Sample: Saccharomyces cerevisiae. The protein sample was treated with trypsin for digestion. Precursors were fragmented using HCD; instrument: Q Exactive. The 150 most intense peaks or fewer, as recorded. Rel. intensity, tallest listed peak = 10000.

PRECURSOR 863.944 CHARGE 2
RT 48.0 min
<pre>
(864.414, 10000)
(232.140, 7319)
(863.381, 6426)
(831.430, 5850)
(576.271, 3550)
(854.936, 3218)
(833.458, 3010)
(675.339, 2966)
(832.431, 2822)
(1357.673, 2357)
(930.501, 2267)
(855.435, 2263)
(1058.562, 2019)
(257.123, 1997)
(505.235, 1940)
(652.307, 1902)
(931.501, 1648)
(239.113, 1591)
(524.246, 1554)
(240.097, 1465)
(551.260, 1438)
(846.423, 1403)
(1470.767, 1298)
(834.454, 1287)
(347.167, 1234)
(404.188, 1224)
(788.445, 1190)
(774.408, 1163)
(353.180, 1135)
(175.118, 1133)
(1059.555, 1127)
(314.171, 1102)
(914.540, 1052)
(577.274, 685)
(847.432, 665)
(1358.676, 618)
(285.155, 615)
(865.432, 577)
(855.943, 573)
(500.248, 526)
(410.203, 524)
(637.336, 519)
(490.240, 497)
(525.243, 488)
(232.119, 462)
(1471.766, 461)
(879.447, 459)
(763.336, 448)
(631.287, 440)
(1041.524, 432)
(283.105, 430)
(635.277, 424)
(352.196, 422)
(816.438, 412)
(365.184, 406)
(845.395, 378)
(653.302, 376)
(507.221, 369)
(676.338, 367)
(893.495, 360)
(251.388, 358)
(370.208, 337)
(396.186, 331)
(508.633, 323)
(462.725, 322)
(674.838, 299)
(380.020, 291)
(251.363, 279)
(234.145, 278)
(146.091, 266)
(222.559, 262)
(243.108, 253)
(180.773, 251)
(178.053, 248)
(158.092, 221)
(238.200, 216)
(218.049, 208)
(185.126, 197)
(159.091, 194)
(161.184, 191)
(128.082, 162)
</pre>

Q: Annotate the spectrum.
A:
232.140,y2
831.430,y9
576.271,y6
854.936,parent-18(2+)
675.339,y7
832.431,y9+i
1357.673,y14
930.501,y10
855.435,parent-18(2+)+i
1058.562,y11
257.123,b2
505.235,y5
652.307,b6-17
931.501,y10+i
239.113,b2-18
524.246,b5-17
240.097,b2-17
1470.767,y15
347.167,y3
404.188,y4
774.408,y8
353.180,b3-17
175.118,y1
577.274,y6+i
1358.676,y14+i
285.155,int. LGN
855.943,parent-18(2+)+2i
410.203,b4-17
1471.766,y15+i
1041.524,y11-17
352.196,b3-18
676.338,y7+i
370.208,b3
243.108,int. NQ
158.092,y1-17

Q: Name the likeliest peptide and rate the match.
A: QQLGNQQVGVVATGN(deam)GR, probability 99%

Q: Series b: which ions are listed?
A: b2 and b3.

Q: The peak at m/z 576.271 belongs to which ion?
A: At m/z 576.271 the ion is y6, which denotes the last 6 residues (ATGNGR), charge 1+.